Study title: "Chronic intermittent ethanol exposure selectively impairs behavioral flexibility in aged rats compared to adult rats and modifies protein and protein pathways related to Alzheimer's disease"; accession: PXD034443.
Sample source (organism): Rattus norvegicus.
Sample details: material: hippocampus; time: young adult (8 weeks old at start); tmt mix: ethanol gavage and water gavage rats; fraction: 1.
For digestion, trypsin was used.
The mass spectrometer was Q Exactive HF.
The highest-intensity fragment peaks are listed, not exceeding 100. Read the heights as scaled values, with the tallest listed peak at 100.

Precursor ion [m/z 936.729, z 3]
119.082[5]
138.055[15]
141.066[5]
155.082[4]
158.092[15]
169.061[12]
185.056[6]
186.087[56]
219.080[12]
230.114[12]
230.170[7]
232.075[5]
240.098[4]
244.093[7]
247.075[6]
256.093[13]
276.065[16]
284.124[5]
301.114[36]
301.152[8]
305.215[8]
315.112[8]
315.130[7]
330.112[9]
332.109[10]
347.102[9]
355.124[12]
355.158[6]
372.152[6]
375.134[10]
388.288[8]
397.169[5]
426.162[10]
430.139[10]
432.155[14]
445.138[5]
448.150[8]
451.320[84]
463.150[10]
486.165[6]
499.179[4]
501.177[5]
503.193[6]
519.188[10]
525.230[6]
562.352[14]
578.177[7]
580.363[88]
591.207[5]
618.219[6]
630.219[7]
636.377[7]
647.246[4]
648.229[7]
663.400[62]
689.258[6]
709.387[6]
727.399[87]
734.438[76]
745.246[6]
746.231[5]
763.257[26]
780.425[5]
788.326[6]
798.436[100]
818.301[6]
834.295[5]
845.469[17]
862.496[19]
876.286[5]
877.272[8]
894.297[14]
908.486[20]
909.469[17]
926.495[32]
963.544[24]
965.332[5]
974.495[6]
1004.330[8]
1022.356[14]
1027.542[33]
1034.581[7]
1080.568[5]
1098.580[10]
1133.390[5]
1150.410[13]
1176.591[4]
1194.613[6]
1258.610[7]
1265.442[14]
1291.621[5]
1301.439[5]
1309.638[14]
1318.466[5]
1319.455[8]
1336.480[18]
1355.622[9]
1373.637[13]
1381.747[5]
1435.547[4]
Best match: NADMSEDMQQDAVDC(+57.02)ATQAM(+15.99)EK(+304.21)
Assignment confidence: very high
Theoretical neutral mass: 2807.1679 Da
Bond coverage: 20 of 21
Source protein: Dynein light chain 2, cytoplasmic (Dynll2, Q78P75)
Position in protein: 10-31
Measured neutral mass: 2807.165 Da
Order taken from the database: N1-A2
Peak identities:
| m/z | ion |
|---|---|
| 158.092 | a2 |
| 169.061 | b2-NH3 |
| 186.087 | b2 |
| 219.080 | int. MS |
| 230.114 | int. TQ |
| 232.075 | int. C(+57.02)A |
| 244.093 | int. QD |
| 247.075 | int. DM |
| 276.065 | int. DC(+57.02) |
| 301.114 | b3 |
| 301.152 | int. ATQ |
| 305.215 | whole tag |
| 315.130 | int. QDA |
| 332.109 | int. SED |
| 347.102 | int. DC(+57.02)A |
| 372.152 | int. QQD |
| 375.134 | int. DMQ |
| 432.155 | b4 |
| 448.150 | int. DC(+57.02)AT |
| 451.320 | y1 |
| 463.150 | int. DMSE |
| 501.177 | b5-H2O |
| 503.193 | int. DMQQ |
| 519.188 | b5 |
| 562.352 | y2-H2O |
| 580.363 | y2 |
| 630.219 | b6-H2O |
| 648.229 | b6 |
| 663.400 | y3-CH4SO |
| 709.387 | y3-H2O |
| 727.399 | y3 |
| 734.438 | y4-CH4SO |
| 745.246 | b7-H2O |
| 746.231 | b7-NH3 |
| 763.257 | b7 |
| 780.425 | y4-H2O |
| 798.436 | y4 |
| 862.496 | y5-CH4SO |
| 876.286 | b8-H2O |
| 877.272 | b8-NH3 |
| 894.297 | b8 |
| 908.486 | y5-H2O |
| 909.469 | y5-NH3 |
| 926.495 | y5 |
| 963.544 | y6-CH4SO |
| 1022.356 | b9 |
| 1027.542 | y6 |
| 1034.581 | y7-CH4SO |
| 1080.568 | y7-H2O |
| 1098.580 | y7 |
| 1133.390 | b10-NH3 |
| 1150.410 | b10 |
| 1194.613 | y8-CH4SO |
| 1258.610 | y8 |
| 1265.442 | b11 |
| 1309.638 | y9-CH4SO |
| 1318.466 | b12-H2O |
| 1319.455 | b12-NH3 |
| 1336.480 | b12 |
| 1355.622 | y9-H2O |
| 1373.637 | y9 |
| 1435.547 | b13 |